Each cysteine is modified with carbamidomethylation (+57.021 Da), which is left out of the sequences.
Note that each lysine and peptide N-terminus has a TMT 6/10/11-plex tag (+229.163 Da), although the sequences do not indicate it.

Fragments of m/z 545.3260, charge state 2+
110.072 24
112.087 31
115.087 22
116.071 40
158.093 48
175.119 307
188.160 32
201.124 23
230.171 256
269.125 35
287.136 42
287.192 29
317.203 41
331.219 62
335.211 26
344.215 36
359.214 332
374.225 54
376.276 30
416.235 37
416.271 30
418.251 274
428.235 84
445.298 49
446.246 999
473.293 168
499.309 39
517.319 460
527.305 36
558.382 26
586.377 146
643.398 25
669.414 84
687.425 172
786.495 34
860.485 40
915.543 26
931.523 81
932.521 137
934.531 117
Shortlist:
  GSVITVER: 99%
Modified residues: only the fixed ones; Formula: C44[13C]4H85N12[15N]O15; Precursor mass error: -1.7 ppm; Intensity explained: 32%; Cleavages seen: 7 of 7; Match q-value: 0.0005; Organism: Saccharomyces cerevisiae; Stretches of unproven order: none
Ion assignments: 175.119 -> y1 | 230.171 -> whole tag | 687.425 -> b5 | 473.293 -> b3 | 586.377 -> b4 | 669.414 -> b5-H2O | 374.225 -> b2 | 445.298 -> a3 | 158.093 -> y1-NH3 | 287.136 -> y2-NH3 | 786.495 -> b6 | 112.087 -> immonium R-NH3 | 287.192 -> b1 | 915.543 -> b7 | 558.382 -> a4

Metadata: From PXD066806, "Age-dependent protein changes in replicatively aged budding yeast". The sample under study is from Saccharomyces cerevisiae. Sample conditions: strain: BY4743 (diploid); material: isolated nuclei. Protease for the digest: trypsin. Mass spectrometer: Q Exactive.